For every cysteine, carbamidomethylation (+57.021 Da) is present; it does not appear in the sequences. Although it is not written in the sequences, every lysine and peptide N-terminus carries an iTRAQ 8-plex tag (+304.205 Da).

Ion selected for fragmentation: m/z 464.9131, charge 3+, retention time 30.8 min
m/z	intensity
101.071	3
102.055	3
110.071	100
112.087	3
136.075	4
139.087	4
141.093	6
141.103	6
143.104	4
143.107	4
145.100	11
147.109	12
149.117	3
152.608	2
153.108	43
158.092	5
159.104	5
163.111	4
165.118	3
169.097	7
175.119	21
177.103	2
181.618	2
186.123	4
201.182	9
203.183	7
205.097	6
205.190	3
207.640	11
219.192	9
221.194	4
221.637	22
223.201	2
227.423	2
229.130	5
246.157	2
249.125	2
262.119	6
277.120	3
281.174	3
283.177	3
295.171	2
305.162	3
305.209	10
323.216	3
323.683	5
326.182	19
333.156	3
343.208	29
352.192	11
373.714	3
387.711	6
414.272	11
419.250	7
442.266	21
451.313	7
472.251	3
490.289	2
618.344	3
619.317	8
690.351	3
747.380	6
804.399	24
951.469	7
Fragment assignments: 175.119 is y1, 246.157 is y2, 343.208 is y3, 472.251 is y4, 619.317 is y5, 690.351 is y6, 747.380 is y7, 804.399 is y8, 951.469 is y9, 442.266 is b1, 221.637 is b1++, 295.171 is b2++, 323.683 is b3++, 352.192 is b4++, 387.711 is b5++, 158.092 is y1-NH3, 229.130 is y2-NH3, 326.182 is y3-NH3, 414.272 is a1, 141.103 is int PA-CO, 169.097 is int PA, 177.103 is int FG-CO, 205.097 is int FG, 262.119 is int FGG, 277.120 is int FE, 333.156 is int FGGA, 102.055 is imm E, 110.071 is imm H, 112.087 is imm R-NH3
Putative peptide: HFGGAFEPAR (99%)
Mods: only the fixed ones
Elemental formula: C57[13C]7H93N18[15N]O16
Precursor error: -5.6 ppm
Intensity explained: 63%
Cleavages seen: 9 of 9
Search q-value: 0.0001
Residues the ladder does not order: none

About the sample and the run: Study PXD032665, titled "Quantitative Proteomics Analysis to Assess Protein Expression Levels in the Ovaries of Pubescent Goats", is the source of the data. The origin of the sample is Capra hircus. The sample: strain: Anhui white goat; material: ovary; itraq mix: prepubertal and pubertal ovaries. Cleavage enzyme: trypsin. Acquisition instrument: Q Exactive HF.